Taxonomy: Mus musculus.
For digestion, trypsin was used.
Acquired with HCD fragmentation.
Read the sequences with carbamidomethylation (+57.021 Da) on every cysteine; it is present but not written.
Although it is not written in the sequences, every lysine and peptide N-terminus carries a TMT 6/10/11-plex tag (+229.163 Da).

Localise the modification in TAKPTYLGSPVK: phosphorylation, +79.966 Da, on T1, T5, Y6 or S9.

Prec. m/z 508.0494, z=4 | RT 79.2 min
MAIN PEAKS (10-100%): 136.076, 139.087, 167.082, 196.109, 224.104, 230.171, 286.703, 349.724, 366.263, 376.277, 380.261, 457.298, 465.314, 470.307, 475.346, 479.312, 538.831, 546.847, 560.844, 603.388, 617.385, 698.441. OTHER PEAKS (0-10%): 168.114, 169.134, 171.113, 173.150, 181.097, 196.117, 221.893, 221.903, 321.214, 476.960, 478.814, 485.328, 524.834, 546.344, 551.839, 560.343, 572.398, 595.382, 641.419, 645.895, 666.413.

b6^2+ at 560.844, b7^2+ at 617.385 and b8^2+ at 645.895 can be explained by S9 but not by Y6. Judged by b5^2+ at 479.312, b6^2+ at 560.844 and b7^2+ at 617.385, the fit is to S9 and not to T5. A modification at S9 accounts for b3^2+ at 380.261, b5^2+ at 479.312 and b6^2+ at 560.844, whereas one at T1 does not. S9 is the site: TAKPTYLGS[Phospho]PVK.

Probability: 0.99
Fragment ions:
- 136.076: imm. Y
- 171.113: internal LG
- 230.171: intact tag
- 286.703: y3^2+
- 321.214: y4-98^2+
- 349.724: y5-98^2+
- 376.277: y1
- 380.261: b3^2+
- 470.307: b5-18^2+
- 475.346: y2
- 479.312: b5^2+
- 551.839: b6-18^2+
- 560.844: b6^2+
- 572.398: y3
- 617.385: b7^2+
- 641.419: y4-98
- 645.895: b8^2+
- 698.441: y5-98